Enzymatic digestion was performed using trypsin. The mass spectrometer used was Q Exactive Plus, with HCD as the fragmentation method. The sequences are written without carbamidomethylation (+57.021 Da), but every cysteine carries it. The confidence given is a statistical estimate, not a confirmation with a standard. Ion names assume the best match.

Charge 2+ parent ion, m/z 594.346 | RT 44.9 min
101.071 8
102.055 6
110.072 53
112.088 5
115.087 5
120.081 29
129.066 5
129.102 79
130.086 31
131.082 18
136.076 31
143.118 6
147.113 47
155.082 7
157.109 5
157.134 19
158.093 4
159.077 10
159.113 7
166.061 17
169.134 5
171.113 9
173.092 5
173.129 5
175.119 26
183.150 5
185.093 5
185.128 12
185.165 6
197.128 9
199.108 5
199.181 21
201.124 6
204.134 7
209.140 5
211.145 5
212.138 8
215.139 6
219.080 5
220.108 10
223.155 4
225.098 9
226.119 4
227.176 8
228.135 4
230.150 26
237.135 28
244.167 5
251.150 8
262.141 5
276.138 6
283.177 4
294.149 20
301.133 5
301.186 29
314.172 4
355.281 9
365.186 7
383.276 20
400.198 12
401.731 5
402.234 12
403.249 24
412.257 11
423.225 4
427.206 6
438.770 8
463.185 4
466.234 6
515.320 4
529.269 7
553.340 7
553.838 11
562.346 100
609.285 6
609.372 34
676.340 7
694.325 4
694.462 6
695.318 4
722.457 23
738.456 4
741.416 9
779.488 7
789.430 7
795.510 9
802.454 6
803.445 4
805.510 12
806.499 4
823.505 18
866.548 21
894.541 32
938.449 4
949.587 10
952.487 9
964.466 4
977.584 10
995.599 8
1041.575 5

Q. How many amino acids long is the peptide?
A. Residue count: 10.

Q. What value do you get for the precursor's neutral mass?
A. M = (m/z − 1.00728) × 2 = 1186.677 Da.

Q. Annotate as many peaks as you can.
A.
147.113  y1
294.149  y2
365.186  y3
466.234  y4
383.276  b3
609.372  b5
722.457  b6
823.505  b7
412.257  b7^2
894.541  b8
1041.575  b9
129.102  y1-H2O
130.086  y1-NH3
230.150  y2-CH4SO
276.138  y2-H2O
301.186  y3-CH4SO
402.234  y4-CH4SO
515.320  y5-CH4SO
741.416  y7-CH4SO
403.249  b7-H2O^2
438.770  b8-H2O^2
977.584  b9-CH4SO
355.281  a3
694.462  a6
795.510  a7
866.548  a8
562.346  precursor-CH4SO^2
102.055  imm. E
112.088  imm. R-NH3

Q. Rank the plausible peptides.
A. RIIPEITAM(+15.99)K
Posterior probability: 99%

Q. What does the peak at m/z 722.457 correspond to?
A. The identity of the m/z 722.457 peak is b6: the first 6 residues (RIIPEI), charge 1+.

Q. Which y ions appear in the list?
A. y1, y2, y3 and y4.

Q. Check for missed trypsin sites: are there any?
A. After R1; 1 in total.

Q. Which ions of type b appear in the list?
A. b3, b5, b6, b7, b8 and b9.